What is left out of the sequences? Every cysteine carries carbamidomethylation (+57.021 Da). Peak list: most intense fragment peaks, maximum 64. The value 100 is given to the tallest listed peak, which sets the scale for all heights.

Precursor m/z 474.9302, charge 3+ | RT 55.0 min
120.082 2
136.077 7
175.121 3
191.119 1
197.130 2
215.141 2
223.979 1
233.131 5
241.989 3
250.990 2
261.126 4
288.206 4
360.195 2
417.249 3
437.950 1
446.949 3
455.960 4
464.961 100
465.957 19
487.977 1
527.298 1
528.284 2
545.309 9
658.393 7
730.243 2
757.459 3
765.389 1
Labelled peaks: {"175.121": "y1 +R", "288.206": "y2 +L", "417.249": "y3 +E", "545.309": "y4 +Q", "658.393": "y5 +I", "757.459": "y6 +V", "765.389": "b6", "527.298": "y4-H2O", "528.284": "y4-NH3", "215.141": "a2", "360.195": "PYV internal", "136.077": "Y immonium"}
Peptide matches:
  EIYPYVIQELR, high, 99%
Molecular formula: C67H103N15O19; Error: +9.3 ppm; Matched intensity: 23%; From protein: Cytochrome c oxidase subunit 5A, mitochondrial (COX5A, P20674); Position in protein: 121-131; Protein's organism: Homo sapiens; Order not fixed by the main ion series: E1-Y5

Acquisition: Sampled organism(s): Homo sapiens. Proteins were proteolysed with trypsin. The spectra were recorded with HCD fragmentation.